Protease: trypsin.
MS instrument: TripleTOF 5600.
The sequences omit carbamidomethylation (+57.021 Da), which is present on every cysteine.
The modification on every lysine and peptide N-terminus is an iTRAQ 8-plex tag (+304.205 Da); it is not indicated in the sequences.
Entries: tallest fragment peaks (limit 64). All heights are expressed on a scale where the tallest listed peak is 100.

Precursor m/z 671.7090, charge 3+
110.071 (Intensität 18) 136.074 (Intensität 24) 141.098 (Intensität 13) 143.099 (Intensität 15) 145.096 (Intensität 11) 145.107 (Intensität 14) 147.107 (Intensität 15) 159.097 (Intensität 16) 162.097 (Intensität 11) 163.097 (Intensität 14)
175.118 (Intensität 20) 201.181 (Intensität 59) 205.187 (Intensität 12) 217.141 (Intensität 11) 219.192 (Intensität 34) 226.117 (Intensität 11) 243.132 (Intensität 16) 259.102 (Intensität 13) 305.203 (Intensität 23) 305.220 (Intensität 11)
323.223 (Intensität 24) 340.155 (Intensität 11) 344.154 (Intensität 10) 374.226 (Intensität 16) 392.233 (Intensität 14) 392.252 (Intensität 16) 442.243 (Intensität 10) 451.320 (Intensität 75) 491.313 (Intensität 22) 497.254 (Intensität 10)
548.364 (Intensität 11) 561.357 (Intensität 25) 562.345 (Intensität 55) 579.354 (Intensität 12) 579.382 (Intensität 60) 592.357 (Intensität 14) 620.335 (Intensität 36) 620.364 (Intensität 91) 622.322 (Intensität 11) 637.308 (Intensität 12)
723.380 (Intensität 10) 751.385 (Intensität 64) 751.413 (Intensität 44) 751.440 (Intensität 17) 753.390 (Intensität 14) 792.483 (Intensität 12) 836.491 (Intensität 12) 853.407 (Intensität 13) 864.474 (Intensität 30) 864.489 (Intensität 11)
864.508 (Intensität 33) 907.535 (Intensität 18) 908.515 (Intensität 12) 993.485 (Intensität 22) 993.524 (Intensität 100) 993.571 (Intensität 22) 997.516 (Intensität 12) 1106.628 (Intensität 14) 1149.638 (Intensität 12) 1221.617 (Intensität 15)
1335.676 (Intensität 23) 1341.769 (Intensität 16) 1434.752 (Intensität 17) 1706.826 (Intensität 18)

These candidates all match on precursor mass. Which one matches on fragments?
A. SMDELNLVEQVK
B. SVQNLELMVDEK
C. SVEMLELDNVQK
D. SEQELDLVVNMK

Answer: C

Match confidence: secure
Ion assignments: 392.25 b1 | 451.32 y1 | 491.31 b2 | 562.35 y2-17 | 579.38 y2 | 592.36 a3 | 620.36 b3 | 751.39 b4 | 753.39 y10-17^2 | 792.48 y4 | 836.49 a5 | 864.47 b5 | 993.52 b6 | 1106.63 b7 | 1149.64 y7 | 1221.62 b8 | 1335.68 b9 | 1434.75 b10